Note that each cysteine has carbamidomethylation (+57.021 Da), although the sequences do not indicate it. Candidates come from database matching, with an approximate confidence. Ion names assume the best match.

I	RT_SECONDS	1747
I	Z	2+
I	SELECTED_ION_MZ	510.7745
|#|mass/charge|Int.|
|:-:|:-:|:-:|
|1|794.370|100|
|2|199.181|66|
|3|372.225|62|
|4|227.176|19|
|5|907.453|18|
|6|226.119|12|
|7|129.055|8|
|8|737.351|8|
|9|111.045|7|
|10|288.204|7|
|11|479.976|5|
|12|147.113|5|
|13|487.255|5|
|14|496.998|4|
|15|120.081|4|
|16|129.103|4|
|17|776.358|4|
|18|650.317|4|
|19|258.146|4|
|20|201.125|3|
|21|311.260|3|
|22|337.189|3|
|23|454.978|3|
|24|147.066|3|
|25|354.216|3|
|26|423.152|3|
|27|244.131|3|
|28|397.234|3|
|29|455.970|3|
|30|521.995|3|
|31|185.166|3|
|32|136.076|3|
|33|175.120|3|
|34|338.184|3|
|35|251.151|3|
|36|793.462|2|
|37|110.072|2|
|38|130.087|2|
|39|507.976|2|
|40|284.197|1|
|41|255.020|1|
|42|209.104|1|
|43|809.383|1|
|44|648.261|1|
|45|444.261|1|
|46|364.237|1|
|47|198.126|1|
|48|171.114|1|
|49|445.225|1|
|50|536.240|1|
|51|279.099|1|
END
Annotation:
147.113,y1
372.225,y3
487.255,y4
244.131,y4++
650.317,y5
737.351,y6
794.370,y7
907.453,y8
227.176,b2
284.197,b3
129.103,y1-H2O
130.087,y1-NH3
258.146,y2-NH3
354.216,y3-H2O
776.358,y7-H2O
445.225,y8-H2O++
199.181,a2
171.114,int. LG
198.126,int. PQ-CO
226.119,int. PQ
279.099,int. YD
423.152,int. GSYD
136.076,Y immonium
Call: LLGSYDPQK
Confidence in the match: 99%
Molecular formula: C46H73N11O15
Error: +5.6 ppm
Protein: Low molecular weight phosphotyrosine protein phosphatase (ACP1, P24666)
Position in protein: 116-124
Precursor neutral mass: 1019.534 Da
Stretches of unproven order: P7-Q8

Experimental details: This sample is of Homo sapiens origin. Fragmented using HCD.